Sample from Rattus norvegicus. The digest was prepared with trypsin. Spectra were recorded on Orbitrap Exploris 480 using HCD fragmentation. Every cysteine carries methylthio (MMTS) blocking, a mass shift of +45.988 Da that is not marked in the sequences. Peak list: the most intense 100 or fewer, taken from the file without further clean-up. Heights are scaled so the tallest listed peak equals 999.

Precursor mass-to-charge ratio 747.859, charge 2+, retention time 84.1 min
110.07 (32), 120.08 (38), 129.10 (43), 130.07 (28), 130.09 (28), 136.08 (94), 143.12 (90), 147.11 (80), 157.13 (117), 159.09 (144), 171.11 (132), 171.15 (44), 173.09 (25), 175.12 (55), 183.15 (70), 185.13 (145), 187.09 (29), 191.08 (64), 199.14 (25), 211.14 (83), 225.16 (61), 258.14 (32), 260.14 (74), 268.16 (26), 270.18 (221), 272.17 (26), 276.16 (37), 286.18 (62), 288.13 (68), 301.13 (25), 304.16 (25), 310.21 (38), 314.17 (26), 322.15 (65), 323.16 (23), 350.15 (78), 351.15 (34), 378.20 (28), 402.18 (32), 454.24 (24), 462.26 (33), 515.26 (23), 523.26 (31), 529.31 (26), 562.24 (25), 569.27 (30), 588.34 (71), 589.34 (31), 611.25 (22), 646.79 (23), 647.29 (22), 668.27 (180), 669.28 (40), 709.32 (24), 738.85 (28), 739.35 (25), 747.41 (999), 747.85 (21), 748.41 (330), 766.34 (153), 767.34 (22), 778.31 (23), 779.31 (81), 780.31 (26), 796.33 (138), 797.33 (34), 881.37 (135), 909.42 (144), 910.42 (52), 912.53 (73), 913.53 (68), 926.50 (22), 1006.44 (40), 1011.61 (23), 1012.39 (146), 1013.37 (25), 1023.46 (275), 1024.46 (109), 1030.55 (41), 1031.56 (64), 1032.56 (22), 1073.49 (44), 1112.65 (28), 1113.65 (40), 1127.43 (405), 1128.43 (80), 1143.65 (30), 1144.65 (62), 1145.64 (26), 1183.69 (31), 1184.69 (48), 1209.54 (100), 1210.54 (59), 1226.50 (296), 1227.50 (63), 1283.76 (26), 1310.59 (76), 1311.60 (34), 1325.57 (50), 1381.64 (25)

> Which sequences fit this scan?
* LATWNLQGCSVEK (high)

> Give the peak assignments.
129.10 [y1-H2O], 130.09 [y1-NH3], 147.11 [y1], 157.13 [a2], 159.09 [imm. W], 185.13 [b2], 258.14 [y2-H2O], 268.16 [b3-H2O], 276.16 [y2], 286.18 [b3], 402.18 [int. TWN], 454.24 [b4-H2O], 462.26 [y4], 515.26 [int. TWNL], 569.27 [b5-NH3], 611.25 [y5], 646.79 [y11-H2O^2], 668.27 [y6], 669.28 [y6+i], 738.85 [parent-H2O^2], 779.31 [y7-NH3], 780.31 [y7-NH3+i], 796.33 [y7], 797.33 [y7+i], 909.42 [y8], 910.42 [y8+i], 1006.44 [y9-NH3], 1023.46 [y9], 1024.46 [y9+i], 1209.54 [y10], 1210.54 [y10+i], 1310.59 [y11], 1311.60 [y11+i]
Probable co-eluting peptide: GLVVDMDGFEEER/2 at m/z 748.34, with 171.11 [b2], 175.12 [y1], 270.18 [b3], 304.16 [y2], 709.32 [y5], 766.34 [y6], 881.37 [y7], 1127.43 [y9], 1226.50 [y10], 1325.57 [y11]